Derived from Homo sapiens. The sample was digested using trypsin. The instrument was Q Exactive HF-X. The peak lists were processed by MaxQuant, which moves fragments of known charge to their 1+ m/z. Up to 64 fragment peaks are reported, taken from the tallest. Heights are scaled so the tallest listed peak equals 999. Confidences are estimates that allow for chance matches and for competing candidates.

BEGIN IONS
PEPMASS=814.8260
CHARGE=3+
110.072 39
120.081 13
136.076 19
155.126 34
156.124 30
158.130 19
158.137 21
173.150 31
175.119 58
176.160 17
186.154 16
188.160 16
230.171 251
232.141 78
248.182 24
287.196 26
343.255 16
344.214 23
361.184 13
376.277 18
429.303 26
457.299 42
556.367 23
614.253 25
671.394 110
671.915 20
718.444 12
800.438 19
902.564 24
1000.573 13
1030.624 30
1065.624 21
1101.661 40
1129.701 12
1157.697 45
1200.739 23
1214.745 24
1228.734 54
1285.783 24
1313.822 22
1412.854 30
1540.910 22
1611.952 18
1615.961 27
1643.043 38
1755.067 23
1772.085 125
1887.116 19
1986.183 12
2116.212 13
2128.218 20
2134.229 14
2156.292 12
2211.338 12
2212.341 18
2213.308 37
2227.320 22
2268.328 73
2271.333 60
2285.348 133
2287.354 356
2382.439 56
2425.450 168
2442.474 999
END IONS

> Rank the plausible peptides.
- [+229.1629]-GGLVDEK[+229.1629]ALAQALK[+229.1629]EGR [confident]

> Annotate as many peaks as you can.
175.119	y1
230.171	tag ion
232.141	y2
287.196	b1
344.214	b2
361.184	y3
429.303	a3
457.299	b3
556.367	b4
671.394	b5
718.444	y4
800.438	b6
902.564	y6
1030.624	y7
1101.661	y8
1129.701	a7
1157.697	b7
1200.739	a8
1214.745	y9
1228.734	b8
1285.783	y10
1412.854	b10
1540.910	b11
1611.952	b12
1643.043	y11
1755.067	y12-NH3
1772.085	y12
1887.116	y13
1986.183	y14
2156.292	y16
2211.338	b15
2212.341	b15 M+1
2442.474	p

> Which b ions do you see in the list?
b1, b2, b3, b4, b5, b6, b7, b8, b10, b11, b12 and b15.